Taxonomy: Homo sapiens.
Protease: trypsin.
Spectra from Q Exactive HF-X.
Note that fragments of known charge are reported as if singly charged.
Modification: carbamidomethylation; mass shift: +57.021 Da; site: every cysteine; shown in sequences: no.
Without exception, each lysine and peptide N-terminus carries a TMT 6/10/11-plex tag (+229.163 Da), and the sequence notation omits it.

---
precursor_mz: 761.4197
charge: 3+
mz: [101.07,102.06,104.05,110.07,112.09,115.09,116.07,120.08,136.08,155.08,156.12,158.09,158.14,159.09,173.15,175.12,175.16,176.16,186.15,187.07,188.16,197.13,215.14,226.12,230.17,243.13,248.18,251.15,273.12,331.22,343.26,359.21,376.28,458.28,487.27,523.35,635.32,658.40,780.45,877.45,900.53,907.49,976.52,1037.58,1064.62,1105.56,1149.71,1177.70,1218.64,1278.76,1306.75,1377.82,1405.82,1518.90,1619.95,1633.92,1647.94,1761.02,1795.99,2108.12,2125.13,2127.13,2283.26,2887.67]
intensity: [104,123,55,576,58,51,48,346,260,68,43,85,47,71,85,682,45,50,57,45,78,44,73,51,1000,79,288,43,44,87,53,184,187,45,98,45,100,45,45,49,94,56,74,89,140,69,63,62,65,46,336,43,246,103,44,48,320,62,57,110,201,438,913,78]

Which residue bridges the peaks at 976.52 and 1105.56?
The gap comes to 129.04. The residue that fits is glutamate (E), residue mass 129.04.

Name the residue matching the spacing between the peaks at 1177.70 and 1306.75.
The step is 129.05; glutamate (E) has residue mass 129.04 and matches it.

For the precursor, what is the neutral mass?
Computed: 2281.237 Da. Method: (m/z − 1.00728) × 3.

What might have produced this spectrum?
EQYGKIEVIEIMTDR
Certainty: 99%

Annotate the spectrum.
101.07 -> Imm-Q, 102.06 -> Imm-E, 104.05 -> Imm-M, 112.09 -> Imm-R-NH3, 136.08 -> Imm-Y, 158.09 -> y1-NH3, 175.12 -> y1, 230.17 -> whole tag, 273.12 -> y2-NH3, 331.22 -> a1, 359.21 -> b1, 487.27 -> b2, 635.32 -> y5, 877.45 -> y7, 976.52 -> y8, 1064.62 -> b5, 1105.56 -> y9, 1149.71 -> a6, 1177.70 -> b6, 1218.64 -> y10, 1278.76 -> a7, 1306.75 -> b7, 1377.82 -> a8, 1405.82 -> b8, 1518.90 -> b9, 1619.95 -> a10, 1647.94 -> b10, 1761.02 -> b11, 1795.99 -> y13

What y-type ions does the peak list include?
y1, y5, y7, y8, y9, y10 and y13.

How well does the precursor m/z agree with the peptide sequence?
From the calculated m/z, 761.4204, an error of -0.9 ppm follows.

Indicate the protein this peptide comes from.
Heterogeneous nuclear ribonucleoprotein A1 (HNRNPA1, P09651), residues 126 to 140; number of other genes with the same peptide: 2.